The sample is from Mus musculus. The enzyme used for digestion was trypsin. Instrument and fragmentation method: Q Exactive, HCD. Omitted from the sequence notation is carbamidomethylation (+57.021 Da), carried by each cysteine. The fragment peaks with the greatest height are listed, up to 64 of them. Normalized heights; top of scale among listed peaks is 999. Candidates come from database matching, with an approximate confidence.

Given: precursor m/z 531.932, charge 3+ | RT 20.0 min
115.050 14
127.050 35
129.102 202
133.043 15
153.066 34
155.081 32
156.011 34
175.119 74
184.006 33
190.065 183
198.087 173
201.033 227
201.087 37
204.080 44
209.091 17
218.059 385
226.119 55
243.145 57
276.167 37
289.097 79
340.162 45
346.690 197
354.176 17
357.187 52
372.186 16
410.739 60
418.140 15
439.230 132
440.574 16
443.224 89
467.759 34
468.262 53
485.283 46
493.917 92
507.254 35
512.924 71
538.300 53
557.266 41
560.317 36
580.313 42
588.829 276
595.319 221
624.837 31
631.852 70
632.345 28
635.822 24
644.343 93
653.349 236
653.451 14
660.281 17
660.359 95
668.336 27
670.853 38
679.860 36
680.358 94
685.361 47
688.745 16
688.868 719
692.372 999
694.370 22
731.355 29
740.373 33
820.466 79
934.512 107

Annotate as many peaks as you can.
175.119 y1, 276.167 y2, 439.230 y3, 538.300 y4, 595.319 y5, 692.372 y6, 346.690 y6^2, 820.466 y7, 410.739 y7^2, 934.512 y8, 467.759 y8^2, 588.829 y9^2, 653.349 y10^2, 688.868 y11^2, 512.924 y12^3, 218.059 b2, 289.097 b3, 418.140 b4, 660.281 b5, 580.313 y9-17^2, 644.343 y10-18^2, 679.860 y11-18^2, 680.358 y11-17^2, 190.065 a2, 155.081 PG internal, 201.087 AE internal, 243.145 NK internal, 354.176 EK(+114.04)-18 internal, 357.187 K(+114.04)N internal, 372.186 EK(+114.04) internal, 443.224 AEK(+114.04) internal, 485.283 K(+114.04)NK internal, 557.266 AEK(+114.04)N internal, 133.043 immonium C(cam)

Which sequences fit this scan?
GCAEK(+114.04)NKPGVYTR 99%